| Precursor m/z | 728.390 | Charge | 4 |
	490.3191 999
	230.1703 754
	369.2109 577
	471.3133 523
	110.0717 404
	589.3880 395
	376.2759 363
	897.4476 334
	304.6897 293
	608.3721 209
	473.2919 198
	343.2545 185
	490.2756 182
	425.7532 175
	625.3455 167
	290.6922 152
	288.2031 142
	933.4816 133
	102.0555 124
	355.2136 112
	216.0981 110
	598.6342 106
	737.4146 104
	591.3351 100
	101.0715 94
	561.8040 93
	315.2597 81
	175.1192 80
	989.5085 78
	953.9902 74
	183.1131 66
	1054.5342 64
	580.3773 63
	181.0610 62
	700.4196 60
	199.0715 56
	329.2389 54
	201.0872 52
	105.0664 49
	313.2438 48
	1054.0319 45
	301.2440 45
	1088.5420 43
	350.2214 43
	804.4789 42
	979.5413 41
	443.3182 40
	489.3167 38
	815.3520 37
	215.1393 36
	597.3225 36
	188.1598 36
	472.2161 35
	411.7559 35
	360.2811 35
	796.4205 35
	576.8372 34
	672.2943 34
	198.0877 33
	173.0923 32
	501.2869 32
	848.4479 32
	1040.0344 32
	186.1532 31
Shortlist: {"(+229.16)-IQHELEE(+14.02)AEERADIAESQVNK(+229.16)": 0.45, "(+229.16)-LQHELEE(+14.02)AEERADIAESQVNK(+229.16)": 0.45}
Neutral mass: 2909.531 Da
Fragment ions (top candidate): imm Q at 101.07 | imm E at 102.06 | imm H at 110.07 | internal AE-CO at 173.09 | internal SQ-H2O at 198.09 | internal AE at 201.09 | internal SQ at 216.10 | cleaved tag at 230.17 | b3(2+) at 304.69 | a1 at 315.26 | b1 at 343.25 | b4(2+) at 369.21 | y1 at 376.28 | b5(2+) at 425.75 | a2 at 443.32 | b2 at 471.31 | internal ERAD at 472.22 | y2-NH3 at 473.29 | b6(2+) at 490.28 | y2 at 490.32 | b7(2+) at 561.80 | a3 at 580.38 | y3 at 589.39 | b8(2+) at 597.32 | b13(3+) at 598.63 | b3 at 608.37 | y4-NH3 at 700.42 | b4 at 737.41 | y5 at 804.48 | b13(2+) at 897.45 | b14(2+) at 953.99 | b6 at 979.54 | b15(2+) at 989.51 | b16(2+) at 1054.03 | b16(2+) iso1 at 1054.53 | b17-H2O(2+) at 1088.54

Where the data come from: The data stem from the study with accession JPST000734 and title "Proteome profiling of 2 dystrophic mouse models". In terms of species, the sample is from Mus musculus. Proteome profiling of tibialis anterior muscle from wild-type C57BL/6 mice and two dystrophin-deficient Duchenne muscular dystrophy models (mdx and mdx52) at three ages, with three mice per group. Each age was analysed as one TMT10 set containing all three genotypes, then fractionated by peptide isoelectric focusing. Recorded for this sample: strain: C57BL/6 background; material: tibialis anterior muscle; health: mixed: healthy and Duchenne muscular dystrophy models; time: 16 weeks of age; multiplexed genotypes: wild type, mdx, mdx52 (3 mice each); fraction: IEF fraction 44. Cleavage enzyme: trypsin. How were the spectra acquired? On Q Exactive, using HCD.